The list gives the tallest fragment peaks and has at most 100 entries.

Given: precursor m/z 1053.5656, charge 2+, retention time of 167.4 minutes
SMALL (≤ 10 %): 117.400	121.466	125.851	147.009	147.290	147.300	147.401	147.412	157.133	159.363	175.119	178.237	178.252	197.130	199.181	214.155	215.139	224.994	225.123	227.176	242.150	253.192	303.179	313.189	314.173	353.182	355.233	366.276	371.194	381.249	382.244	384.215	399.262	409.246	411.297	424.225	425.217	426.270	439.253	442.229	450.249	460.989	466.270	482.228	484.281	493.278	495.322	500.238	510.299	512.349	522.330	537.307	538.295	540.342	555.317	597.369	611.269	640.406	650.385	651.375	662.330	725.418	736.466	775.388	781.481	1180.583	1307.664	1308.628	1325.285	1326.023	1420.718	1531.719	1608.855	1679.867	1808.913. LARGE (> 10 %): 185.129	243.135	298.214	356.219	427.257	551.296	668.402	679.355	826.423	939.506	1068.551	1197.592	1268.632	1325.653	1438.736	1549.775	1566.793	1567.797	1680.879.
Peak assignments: 175.119 -> y1; 303.179 -> y2; 450.249 -> y3; 551.296 -> y4; 679.355 -> y5; 826.423 -> y6; 939.506 -> y7; 1068.551 -> y8; 1197.592 -> y9; 1268.632 -> y10; 1325.653 -> y11; 1438.736 -> y12; 1566.793 -> y13; 1679.867 -> y14; 1808.913 -> y15; 185.129 -> b2; 298.214 -> b3; 427.257 -> b4; 540.342 -> b5; 668.402 -> b6; 781.481 -> b7; 662.330 -> y5-NH3; 1308.628 -> y11-NH3; 1420.718 -> y12-H2O; 1549.775 -> y13-NH3; 775.388 -> y13-NH3^2; 409.246 -> b4-H2O; 522.330 -> b5-H2O; 650.385 -> b6-H2O; 651.375 -> b6-NH3; 157.133 -> a2; 399.262 -> a4; 512.349 -> a5; 640.406 -> a6; 199.181 -> internal LL-CO; 214.155 -> internal LQ-CO; 215.139 -> internal LE-CO; 225.123 -> internal LE-H2O; 227.176 -> internal LL; 242.150 -> internal LQ; 243.135 -> internal LE; 353.182 -> internal ELQ-H2O; 355.233 -> internal LQL; 356.219 -> internal LLE; 371.194 -> internal ELQ; 484.281 -> internal LELQ; 1567.797 -> y13 isotope; 1680.879 -> y14 isotope
Putative peptide: ALLELQLGAEELFQTFQR
Estimated confidence: very high, 99%
Calculated mass: 2105.1157 Da
Precursor error: +0.4 ppm
Cleavages seen: 16 of 17
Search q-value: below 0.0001
Source protein: Elongation factor 2 (eef-2, P29691)
Order not shown by the fragments: A1-L2

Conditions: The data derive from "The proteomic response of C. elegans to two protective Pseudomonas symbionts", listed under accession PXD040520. Sample species: Caenorhabditis elegans. Sample conditions: material: whole body; genotype: wild type; treatment: Escherichia coli OP50 (control); time: 12 h post L4 (young adult); medium: peptone-free medium plates. The protease here was trypsin. Acquisition details: instrument Orbitrap Fusion Lumos, fragmentation HCD.